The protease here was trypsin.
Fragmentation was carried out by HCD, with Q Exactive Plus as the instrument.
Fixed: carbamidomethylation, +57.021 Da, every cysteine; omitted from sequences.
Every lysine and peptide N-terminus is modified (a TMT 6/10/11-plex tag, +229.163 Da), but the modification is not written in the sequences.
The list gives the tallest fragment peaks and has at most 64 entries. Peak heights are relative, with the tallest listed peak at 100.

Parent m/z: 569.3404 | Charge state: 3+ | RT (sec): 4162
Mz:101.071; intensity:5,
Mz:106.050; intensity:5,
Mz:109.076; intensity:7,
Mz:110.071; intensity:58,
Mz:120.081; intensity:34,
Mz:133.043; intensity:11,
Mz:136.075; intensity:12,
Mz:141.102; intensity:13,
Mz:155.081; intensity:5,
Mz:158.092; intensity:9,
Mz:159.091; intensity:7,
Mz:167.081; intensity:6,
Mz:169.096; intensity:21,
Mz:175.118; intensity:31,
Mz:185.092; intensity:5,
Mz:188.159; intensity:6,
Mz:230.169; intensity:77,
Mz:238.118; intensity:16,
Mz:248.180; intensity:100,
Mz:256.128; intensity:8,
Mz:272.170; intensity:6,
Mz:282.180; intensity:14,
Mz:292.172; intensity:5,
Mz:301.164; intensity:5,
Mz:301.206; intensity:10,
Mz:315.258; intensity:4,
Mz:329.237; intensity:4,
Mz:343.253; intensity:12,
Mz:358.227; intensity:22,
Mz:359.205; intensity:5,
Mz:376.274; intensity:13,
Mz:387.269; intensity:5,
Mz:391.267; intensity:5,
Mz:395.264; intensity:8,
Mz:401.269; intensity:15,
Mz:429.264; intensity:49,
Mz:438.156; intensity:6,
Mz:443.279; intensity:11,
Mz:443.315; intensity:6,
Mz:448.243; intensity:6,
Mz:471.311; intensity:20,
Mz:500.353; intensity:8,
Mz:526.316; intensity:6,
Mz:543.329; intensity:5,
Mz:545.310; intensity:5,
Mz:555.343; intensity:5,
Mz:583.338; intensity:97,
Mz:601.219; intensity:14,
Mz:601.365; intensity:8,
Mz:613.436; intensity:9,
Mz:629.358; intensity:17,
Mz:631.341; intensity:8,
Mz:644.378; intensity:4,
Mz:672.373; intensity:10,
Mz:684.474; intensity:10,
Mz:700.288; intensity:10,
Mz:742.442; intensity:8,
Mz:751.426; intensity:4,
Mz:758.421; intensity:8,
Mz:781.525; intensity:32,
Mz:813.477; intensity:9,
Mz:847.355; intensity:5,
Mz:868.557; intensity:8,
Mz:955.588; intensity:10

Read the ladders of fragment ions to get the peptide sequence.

A precursor at m/z 569.3404 with charge 3+ means a neutral mass of 1704.999 Da.

y series, C-terminal residue first, counted from water plus a proton (19.018):
y1 175.118: +156.100 = R
y3 387.269: +212.151 = a gap consistent with L/I + V
y4 500.353: +113.084 = L/I
y5 613.436: +113.083 = L/I
y6 684.474: +71.038 = A
y7 781.525: +97.051 = P
y8 868.557: +87.032 = S
y9 955.588: +87.031 = S
Subtracting the last y ion from MH+: 750.42 = unidentified residues

b ions read from the N-terminal end; the starting point is a proton (1.007):
b1 301.206: +300.199 = A with the terminal +229.16
b2 358.227: +57.021 = G
b3 429.264: +71.037 = A
b4 526.316: +97.052 = P
b5 583.338: +57.022 = G
b7 751.426: +168.088 = a gap consistent with A + P

Sequence with mass gaps: AGAPG<gap 168.088>SSPALL<gap 212.151>R. Mass does not tell L from I, so L stands for either.

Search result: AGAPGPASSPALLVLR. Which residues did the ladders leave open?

PA weighs 168.090, for the gap of 168.088.
VL weighs 212.152, for the gap of 212.151.
Calculated mass 1705.009 Da; observed 1704.999 Da.

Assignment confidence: 0.99
Fragment assignments:
b5+	583.338
cleaved tag	230.169
b3+	429.264
y7+	781.525
y1+	175.118
b2+	358.227
int PAS-H2O	238.118
a3+	401.269
int PAL	282.180
y9+	955.588
b1+	301.206
y6+	684.474
y1-NH3+	158.092
y5+	613.436
int PAS	256.128
int PALL	395.264
y4+	500.353
y8+	868.557
b4+	526.316
a5+	555.343
y3+	387.269
y7++	391.267
b7+	751.426